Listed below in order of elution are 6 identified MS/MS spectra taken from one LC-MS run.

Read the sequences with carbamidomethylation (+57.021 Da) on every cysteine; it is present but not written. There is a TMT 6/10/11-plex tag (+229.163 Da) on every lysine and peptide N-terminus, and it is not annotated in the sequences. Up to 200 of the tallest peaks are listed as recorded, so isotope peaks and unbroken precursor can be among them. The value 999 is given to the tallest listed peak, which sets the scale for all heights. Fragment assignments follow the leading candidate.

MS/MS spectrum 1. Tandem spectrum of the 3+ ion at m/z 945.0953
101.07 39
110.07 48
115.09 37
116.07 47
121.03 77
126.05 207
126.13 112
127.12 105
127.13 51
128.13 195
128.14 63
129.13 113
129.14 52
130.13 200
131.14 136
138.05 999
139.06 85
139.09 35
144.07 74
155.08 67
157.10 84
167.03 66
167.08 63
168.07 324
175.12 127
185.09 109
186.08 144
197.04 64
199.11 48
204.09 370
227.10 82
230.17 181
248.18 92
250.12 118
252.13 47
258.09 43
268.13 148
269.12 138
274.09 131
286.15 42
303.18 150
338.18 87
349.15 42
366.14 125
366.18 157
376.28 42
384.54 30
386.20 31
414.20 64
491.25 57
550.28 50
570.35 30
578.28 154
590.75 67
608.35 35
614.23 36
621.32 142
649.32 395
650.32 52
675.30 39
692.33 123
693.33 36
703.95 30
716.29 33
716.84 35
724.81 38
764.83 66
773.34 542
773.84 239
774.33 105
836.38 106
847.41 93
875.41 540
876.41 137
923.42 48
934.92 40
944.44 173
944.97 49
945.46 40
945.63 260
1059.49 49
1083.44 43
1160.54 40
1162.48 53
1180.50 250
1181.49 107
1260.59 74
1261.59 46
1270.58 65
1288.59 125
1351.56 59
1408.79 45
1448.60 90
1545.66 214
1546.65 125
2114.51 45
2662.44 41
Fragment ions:
773.34 y14²⁺
875.41 b6
649.32 b4
1180.50 y10
773.84 y14²⁺+i
1545.66 y14
130.13 reporter ion
128.13 reporter ion
230.17 cleaved tag
366.18 internal PPGN
578.28 b3
303.18 y2
621.32 a4
269.12 internal PGN
131.14 reporter ion
175.12 y1
1288.59 b10
1546.65 y14+i
692.33 y5
129.13 reporter ion
126.13 reporter ion
185.09 internal PS
836.38 y7
127.12 reporter ion
847.41 a6
1448.60 y13
157.10 internal PS-CO
227.10 internal PE
590.75 y10²⁺
155.08 internal PG
764.83 y14-NH3²⁺
1270.58 b10-H2O
414.20 y3-H2O
167.08 internal PS-H2O
128.14 reporter ion
1351.56 y12
491.25 b2
1162.48 y10-H2O
650.32 b4+i
129.14 reporter ion
127.13 reporter ion
550.28 a3
1059.49 b8
923.42 y8
199.11 internal PE-CO
252.13 internal PPG
258.09 internal PC
1083.44 y9
286.15 y2-NH3
1160.54 b9
101.07 imm Q
675.30 y5-NH3
724.81 y13²⁺
693.33 y5+i
716.29 y13-NH3²⁺
Peptide matches:
- TCSAPEPSTQPPGNPCSGSPYEQR (prob. 99%)
Matched intensity: 57%
Protein's organism: Bos taurus

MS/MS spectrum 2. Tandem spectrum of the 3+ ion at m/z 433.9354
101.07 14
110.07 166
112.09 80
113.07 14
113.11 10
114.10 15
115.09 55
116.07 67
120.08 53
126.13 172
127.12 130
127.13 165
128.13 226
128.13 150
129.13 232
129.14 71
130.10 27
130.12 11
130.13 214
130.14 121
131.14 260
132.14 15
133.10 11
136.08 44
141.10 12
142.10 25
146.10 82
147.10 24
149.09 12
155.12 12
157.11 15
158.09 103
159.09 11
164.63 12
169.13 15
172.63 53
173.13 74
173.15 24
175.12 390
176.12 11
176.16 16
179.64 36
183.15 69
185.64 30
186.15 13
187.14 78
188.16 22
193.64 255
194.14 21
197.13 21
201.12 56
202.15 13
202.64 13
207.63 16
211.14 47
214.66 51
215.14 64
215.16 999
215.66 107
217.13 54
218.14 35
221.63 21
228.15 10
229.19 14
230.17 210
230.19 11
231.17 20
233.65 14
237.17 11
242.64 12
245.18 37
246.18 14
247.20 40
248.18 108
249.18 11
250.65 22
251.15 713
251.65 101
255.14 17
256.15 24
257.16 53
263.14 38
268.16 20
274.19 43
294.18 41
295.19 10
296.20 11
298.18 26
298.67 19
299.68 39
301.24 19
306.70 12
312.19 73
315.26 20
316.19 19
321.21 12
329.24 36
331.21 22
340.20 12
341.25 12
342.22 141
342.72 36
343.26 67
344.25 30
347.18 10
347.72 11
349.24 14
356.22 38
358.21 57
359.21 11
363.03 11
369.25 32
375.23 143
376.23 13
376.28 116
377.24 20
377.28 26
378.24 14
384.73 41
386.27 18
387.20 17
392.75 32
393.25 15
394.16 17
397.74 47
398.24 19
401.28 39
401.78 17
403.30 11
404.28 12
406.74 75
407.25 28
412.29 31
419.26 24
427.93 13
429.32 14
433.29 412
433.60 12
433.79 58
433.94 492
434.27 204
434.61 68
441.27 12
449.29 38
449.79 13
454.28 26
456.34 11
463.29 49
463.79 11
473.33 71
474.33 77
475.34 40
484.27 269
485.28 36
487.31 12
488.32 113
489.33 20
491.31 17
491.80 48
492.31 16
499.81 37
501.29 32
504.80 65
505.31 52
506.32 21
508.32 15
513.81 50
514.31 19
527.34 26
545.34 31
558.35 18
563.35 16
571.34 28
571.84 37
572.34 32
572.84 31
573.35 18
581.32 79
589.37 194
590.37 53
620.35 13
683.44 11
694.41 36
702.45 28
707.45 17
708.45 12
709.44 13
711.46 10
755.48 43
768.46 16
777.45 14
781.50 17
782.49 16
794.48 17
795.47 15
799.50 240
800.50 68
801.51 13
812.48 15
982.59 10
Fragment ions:
251.15 b2²⁺
433.94 parent³⁺
175.12 y1
484.27 b2-NH3
131.14 reporter ion
193.64 b1²⁺
799.50 y7
129.13 reporter ion
128.13 reporter ion
130.13 reporter ion
230.17 cleaved tag
434.27 parent³⁺+i
589.37 y5
126.13 reporter ion
127.13 reporter ion
128.13 reporter ion
375.23 y3
127.12 reporter ion
130.14 reporter ion
488.32 y4
158.09 y1-NH3
251.65 b2²⁺+i
112.09 imm R-NH3
581.32 b3-NH3
187.14 internal LT-CO
406.74 b5²⁺
173.13 internal TV-CO
312.19 internal PLT
129.14 reporter ion
183.15 internal PL-CO
800.50 y7+i
434.61 parent³⁺+2i
504.80 b7-H2O²⁺
215.14 internal LT
358.21 y3-NH3
201.12 internal TV
590.37 y5+i
257.16 y2-NH3
513.81 b7²⁺
463.29 b6²⁺
211.14 internal PL
397.74 b5-H2O²⁺
274.19 y2
294.18 internal PLT-H2O
299.68 b3²⁺
356.22 b4²⁺
694.41 b4-NH3
485.28 b2-NH3+i
501.29 b2
702.45 y6
298.18 internal TIT-H2O
454.28 b6-H2O²⁺
194.14 b1²⁺+i
197.13 internal LT-H2O
231.17 cleaved tag+i
514.31 b7²⁺+i
398.24 b5-H2O²⁺+i
316.19 internal TIT
386.27 b1
781.50 y7-H2O
794.48 b5-H2O
563.35 b8²⁺
812.48 b5
132.14 reporter ion+i
157.11 y1-H2O
376.23 y3+i
801.51 y7+2i
427.93 parent-H2O³⁺
242.64 b2-NH3²⁺
463.79 b6²⁺+i
359.21 y3-NH3+i
176.12 y1+i
Peptide matches:
- RDPLTITVR (prob. 99%)
Matched intensity: 58%
Protein's organism: Bos taurus

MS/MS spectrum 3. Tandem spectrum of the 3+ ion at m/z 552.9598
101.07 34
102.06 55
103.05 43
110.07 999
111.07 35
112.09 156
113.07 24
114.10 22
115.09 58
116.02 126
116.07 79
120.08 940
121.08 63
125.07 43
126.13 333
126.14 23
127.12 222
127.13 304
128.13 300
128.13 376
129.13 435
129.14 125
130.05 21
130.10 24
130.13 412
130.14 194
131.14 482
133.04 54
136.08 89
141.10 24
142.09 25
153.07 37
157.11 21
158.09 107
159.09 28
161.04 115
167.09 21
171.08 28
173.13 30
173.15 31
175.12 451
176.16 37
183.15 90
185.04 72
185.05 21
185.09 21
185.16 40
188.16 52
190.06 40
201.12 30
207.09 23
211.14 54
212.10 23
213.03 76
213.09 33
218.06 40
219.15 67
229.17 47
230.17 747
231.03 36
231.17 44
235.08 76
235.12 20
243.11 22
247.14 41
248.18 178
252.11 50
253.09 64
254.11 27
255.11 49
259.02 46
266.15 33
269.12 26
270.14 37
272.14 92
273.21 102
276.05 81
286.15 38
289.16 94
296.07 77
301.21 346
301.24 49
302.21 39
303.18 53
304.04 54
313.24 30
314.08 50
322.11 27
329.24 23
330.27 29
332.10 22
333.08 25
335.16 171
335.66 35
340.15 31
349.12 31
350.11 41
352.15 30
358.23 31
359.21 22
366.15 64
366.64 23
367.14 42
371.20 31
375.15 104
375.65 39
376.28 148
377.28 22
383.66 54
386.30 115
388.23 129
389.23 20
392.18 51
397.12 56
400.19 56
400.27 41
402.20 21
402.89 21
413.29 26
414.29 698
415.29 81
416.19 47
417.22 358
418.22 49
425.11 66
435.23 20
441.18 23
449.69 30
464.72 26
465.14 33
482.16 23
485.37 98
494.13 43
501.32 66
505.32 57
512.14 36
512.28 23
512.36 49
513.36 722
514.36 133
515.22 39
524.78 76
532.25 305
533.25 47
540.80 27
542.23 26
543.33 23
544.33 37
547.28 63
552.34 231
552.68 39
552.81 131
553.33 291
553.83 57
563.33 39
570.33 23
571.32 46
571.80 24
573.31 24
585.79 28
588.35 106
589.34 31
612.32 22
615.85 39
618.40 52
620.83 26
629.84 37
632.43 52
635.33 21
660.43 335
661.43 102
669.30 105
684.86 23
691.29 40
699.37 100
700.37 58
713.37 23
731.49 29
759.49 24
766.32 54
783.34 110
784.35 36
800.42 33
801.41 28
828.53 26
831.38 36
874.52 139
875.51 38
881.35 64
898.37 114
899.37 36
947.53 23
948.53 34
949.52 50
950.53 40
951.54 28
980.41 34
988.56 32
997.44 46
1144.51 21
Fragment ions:
110.07 imm H
120.08 imm F
230.17 cleaved tag
513.36 b3
414.29 b2
131.14 reporter ion
175.12 y1
129.13 reporter ion
130.13 reporter ion
128.13 reporter ion
417.22 y3
301.21 b1
660.43 b4
126.13 reporter ion
532.25 y4
127.13 reporter ion
128.13 reporter ion
127.12 reporter ion
130.14 reporter ion
335.16 y5²⁺
112.09 imm R-NH3
874.52 b6
514.36 b3+i
129.14 reporter ion
386.30 a2
898.37 y7
783.34 y6
158.09 y1-NH3
669.30 y5
661.43 b4+i
273.21 a1
485.37 a3
415.29 b2+i
219.15 internal VF-CO
881.35 y7-NH3
253.09 internal HD
121.08 imm F+i
547.28 parent-NH3³⁺
400.19 y3-NH3
383.66 y6-NH3²⁺
766.32 y6-NH3
303.18 y2
632.43 a4
392.18 y6²⁺
252.11 internal NH
418.22 y3+i
533.25 y4+i
997.44 y8
231.17 cleaved tag+i
367.14 internal DNH
247.14 internal VF
515.22 y4-NH3
302.21 b1+i
286.15 y2-NH3
899.37 y7+i
784.35 y6+i
335.66 y5²⁺+i
111.07 imm H+i
980.41 y8-NH3
101.07 imm Q
988.56 b7
449.69 y7²⁺
620.83 b9²⁺
759.49 b5
126.14 reporter ion
441.18 y7-NH3²⁺
482.16 internal DNHD
612.32 b9-NH3²⁺
243.11 internal NQ
157.11 y1-H2O
1144.51 y9
Peptide matches:
- ALVFVDNHDNQR (prob. 99%)
Matched intensity: 66%

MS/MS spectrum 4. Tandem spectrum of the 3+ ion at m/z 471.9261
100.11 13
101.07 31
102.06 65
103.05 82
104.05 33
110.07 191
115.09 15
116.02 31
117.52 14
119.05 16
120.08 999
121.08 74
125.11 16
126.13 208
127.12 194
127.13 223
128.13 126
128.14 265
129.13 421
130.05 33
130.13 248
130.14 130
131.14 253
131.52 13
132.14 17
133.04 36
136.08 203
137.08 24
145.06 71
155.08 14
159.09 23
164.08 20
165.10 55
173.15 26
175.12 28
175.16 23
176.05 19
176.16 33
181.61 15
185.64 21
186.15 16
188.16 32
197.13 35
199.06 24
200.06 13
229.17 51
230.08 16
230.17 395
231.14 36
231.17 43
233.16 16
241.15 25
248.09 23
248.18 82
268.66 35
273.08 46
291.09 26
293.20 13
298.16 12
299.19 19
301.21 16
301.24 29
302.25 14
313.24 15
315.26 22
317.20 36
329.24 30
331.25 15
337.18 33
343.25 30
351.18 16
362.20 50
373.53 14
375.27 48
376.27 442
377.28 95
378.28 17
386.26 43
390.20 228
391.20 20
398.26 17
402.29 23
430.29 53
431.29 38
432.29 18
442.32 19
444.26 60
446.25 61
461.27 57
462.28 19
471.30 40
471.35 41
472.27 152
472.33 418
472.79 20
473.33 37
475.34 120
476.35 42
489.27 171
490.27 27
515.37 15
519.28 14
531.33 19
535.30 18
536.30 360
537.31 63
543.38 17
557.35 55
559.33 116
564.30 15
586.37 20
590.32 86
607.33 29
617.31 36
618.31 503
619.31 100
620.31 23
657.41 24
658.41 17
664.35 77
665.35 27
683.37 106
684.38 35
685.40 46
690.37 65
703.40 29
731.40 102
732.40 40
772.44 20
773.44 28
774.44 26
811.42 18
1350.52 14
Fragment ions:
120.08 imm F
618.31 b3
376.27 y1
129.13 reporter ion
230.17 cleaved tag
536.30 y2
128.14 reporter ion
131.14 reporter ion
130.13 reporter ion
390.20 b1
127.13 reporter ion
126.13 reporter ion
127.12 reporter ion
489.27 b2
130.14 reporter ion
128.13 reporter ion
683.37 y3
731.40 b4
619.31 b3+i
377.28 y1+i
590.32 a3
121.08 imm F+i
102.06 imm E
537.31 y2+i
461.27 a2
362.20 a1
231.17 cleaved tag+i
732.40 b4+i
133.04 imm C(cam)
684.38 y3+i
268.66 y2²⁺
703.40 a4
490.27 b2+i
391.20 b1+i
462.28 a2+i
378.28 y1+2i
132.14 reporter ion+i
519.28 y2-NH3
Peptide matches:
- CVEIFCK (prob. 98%)
Matched intensity: 62%
Protein's organism: Bos taurus

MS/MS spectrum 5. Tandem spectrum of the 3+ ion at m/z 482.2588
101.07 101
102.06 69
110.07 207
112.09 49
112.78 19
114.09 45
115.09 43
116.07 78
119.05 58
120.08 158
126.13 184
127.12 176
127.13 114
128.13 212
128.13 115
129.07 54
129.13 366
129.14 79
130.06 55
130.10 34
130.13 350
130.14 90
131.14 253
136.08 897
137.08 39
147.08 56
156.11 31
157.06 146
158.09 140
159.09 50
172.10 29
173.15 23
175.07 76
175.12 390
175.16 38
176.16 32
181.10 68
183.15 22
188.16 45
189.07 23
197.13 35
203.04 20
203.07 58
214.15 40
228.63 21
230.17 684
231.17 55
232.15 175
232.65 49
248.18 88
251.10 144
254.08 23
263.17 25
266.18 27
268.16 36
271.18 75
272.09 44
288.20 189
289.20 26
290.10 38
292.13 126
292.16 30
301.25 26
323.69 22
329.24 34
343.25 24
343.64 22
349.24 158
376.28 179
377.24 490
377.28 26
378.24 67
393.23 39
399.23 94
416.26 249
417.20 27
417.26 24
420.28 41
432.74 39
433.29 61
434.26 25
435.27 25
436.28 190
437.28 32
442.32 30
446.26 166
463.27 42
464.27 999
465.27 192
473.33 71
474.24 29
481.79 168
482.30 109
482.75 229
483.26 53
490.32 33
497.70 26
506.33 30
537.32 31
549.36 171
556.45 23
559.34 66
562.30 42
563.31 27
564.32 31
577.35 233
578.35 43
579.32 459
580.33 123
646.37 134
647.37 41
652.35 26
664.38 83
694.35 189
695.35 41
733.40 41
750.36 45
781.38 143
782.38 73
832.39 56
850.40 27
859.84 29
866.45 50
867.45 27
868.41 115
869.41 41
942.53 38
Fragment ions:
464.27 b2
136.08 imm Y
230.17 cleaved tag
377.24 b1
579.32 y4
175.12 y1
129.13 reporter ion
130.13 reporter ion
131.14 reporter ion
416.26 y3
577.35 b3
128.13 reporter ion
465.27 b2+i
436.28 a2
288.20 y2
694.35 y5
126.13 reporter ion
127.12 reporter ion
549.36 a3
446.26 b2-H2O
120.08 imm F
349.24 a1
157.06 internal SS-H2O
781.38 y6
158.09 y1-NH3
646.37 b4-H2O
292.13 internal YQ
580.33 y4+i
128.13 reporter ion
868.41 y7
127.13 reporter ion
101.07 imm Q
399.23 y3-NH3
130.14 reporter ion
664.38 b4
129.14 reporter ion
175.07 internal SS
271.18 y2-NH3
782.38 y6+i
378.24 b1+i
559.34 b3-H2O
203.07 internal SD
147.08 internal SS-CO
231.17 cleaved tag+i
112.09 imm R-NH3
272.09 internal SSD-H2O
578.35 b3+i
562.30 y4-NH3
733.40 b5-H2O
869.41 y7+i
695.35 y5+i
647.37 b4-H2O+i
137.08 imm Y+i
290.10 internal SSD
437.28 a2+i
563.31 y4-NH3+i
850.40 y7-H2O
289.20 y2+i
417.26 y3+i
Peptide matches:
- FSISSDYQLR (prob. 99%)
Matched intensity: 74%
Protein's organism: Bos taurus

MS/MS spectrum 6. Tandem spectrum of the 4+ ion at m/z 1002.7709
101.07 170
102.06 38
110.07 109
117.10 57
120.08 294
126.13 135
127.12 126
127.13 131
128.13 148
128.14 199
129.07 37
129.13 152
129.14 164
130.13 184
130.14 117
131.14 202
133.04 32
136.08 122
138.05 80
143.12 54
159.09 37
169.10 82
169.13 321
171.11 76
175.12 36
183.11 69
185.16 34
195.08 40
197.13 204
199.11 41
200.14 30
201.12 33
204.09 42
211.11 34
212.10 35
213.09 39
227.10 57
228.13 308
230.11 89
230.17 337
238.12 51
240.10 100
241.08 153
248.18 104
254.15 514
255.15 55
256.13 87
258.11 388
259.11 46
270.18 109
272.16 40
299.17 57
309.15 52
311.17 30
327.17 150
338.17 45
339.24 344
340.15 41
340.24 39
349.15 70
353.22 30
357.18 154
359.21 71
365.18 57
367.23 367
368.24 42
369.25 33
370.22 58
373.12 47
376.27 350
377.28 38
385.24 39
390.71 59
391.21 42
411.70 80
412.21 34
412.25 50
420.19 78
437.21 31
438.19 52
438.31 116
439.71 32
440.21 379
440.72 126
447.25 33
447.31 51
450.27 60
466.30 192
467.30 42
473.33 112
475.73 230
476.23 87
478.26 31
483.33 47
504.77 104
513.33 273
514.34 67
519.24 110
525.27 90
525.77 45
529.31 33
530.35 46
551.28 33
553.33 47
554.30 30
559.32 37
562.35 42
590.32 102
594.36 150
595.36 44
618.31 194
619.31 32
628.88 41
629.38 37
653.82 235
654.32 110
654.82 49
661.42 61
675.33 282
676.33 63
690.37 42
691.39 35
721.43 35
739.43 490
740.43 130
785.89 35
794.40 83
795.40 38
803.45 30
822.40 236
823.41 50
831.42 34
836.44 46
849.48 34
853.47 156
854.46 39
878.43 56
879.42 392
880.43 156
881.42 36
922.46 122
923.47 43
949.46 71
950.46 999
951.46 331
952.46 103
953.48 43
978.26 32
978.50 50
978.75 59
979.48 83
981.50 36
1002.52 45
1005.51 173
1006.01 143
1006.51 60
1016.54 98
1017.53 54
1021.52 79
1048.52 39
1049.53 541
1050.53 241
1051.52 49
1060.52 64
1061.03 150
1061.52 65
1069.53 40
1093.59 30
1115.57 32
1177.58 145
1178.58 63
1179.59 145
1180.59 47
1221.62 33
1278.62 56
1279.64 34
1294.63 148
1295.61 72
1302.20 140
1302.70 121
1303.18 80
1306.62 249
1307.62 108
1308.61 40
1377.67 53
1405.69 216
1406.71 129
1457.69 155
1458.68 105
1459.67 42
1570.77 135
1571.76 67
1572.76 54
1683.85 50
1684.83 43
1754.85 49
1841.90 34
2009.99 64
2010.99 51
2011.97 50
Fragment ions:
950.46 b7
1049.53 b8
254.15 internal PVG
739.43 y4
879.42 b6
258.11 internal QE
367.23 internal PVGL
376.27 y1
230.17 cleaved tag
951.46 b7+i
169.13 internal VP-CO
228.13 internal VQ
120.08 imm F
675.33 b4
513.33 y2
1306.62 b10
1050.53 b8+i
822.40 b5
1405.69 b11
197.13 internal VP
131.14 reporter ion
128.14 reporter ion
618.31 b3
466.30 internal PVGLV
130.13 reporter ion
1005.51 y15²⁺
101.07 imm Q
129.14 reporter ion
853.47 y5
880.43 b6+i
1457.69 y9
357.18 internal VQE
129.13 reporter ion
327.17 internal PASA
1061.03 y16-NH3²⁺
594.36 internal PVGLVQ
128.13 reporter ion
1294.63 y8
1177.58 b9
1179.59 y7
1006.01 y15²⁺+i
1302.20 y21²⁺
126.13 reporter ion
1570.77 y10
127.13 reporter ion
740.43 y4+i
127.12 reporter ion
922.46 a7
136.08 imm Y
1302.70 y21²⁺+i
130.14 reporter ion
519.24 b2
110.07 imm H
270.18 internal VGL
1307.62 b10+i
1458.68 y9+i
952.46 b7+2i
590.32 a3
240.10 internal QE-H2O
1016.54 y6
230.11 internal ASA
256.13 internal PAS
794.40 a5
169.10 internal PA
171.11 internal AV
359.21 b1
514.34 y2+i
676.33 b4+i
1178.58 b9+i
1006.51 y15²⁺+2i
370.22 y4²⁺
227.10 internal PE
299.17 internal AVQ
255.15 internal PVG+i
143.12 internal AV-CO
238.12 internal PAS-H2O
1683.85 y11
823.41 b5+i
1051.52 b8+2i
1180.59 y7+i
553.33 internal PASAIL
259.11 internal QE+i
836.44 y5-NH3
595.36 internal PVGLVQ+i
923.47 a7+i
1459.67 y9+2i
467.30 internal PVGLV+i
368.24 internal PVGL+i
199.11 internal PE-CO
272.16 internal SAI
1308.61 b10+2i
385.24 internal SAIL
102.06 imm E
377.28 y1+i
129.07 internal GA
785.89 y10²⁺
212.10 internal NP
369.25 internal VGLV
619.31 b3+i
133.04 imm C(cam)
353.22 internal VPVG
200.14 internal VQ-CO
Peptide matches:
- ECVGFGAVQEVPVGLVQPASAILYDYYNPEHK (prob. 99%)
Matched intensity: 71%

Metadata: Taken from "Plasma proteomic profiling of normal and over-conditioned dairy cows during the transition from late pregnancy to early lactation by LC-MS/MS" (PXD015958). The sample material stems from Bos taurus. The study asks how the plasma proteome of dairy cows changes during the transition from late pregnancy to early lactation, and whether it differs between over-conditioned (high body condition score) and normal cows. Plasma from 5 cows per group at days -49, +7 and +21 relative to calving was measured by TMT 10plex quantitative proteomics, with a pooled internal standard in each plex. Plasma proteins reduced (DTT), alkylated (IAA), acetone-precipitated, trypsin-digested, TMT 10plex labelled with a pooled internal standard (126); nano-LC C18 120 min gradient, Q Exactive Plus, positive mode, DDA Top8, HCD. Conditions of this sample: strain: Holstein; material: blood plasma. The peptides come from proteins digested with trypsin. Mass spectrometer used: Q Exactive Plus.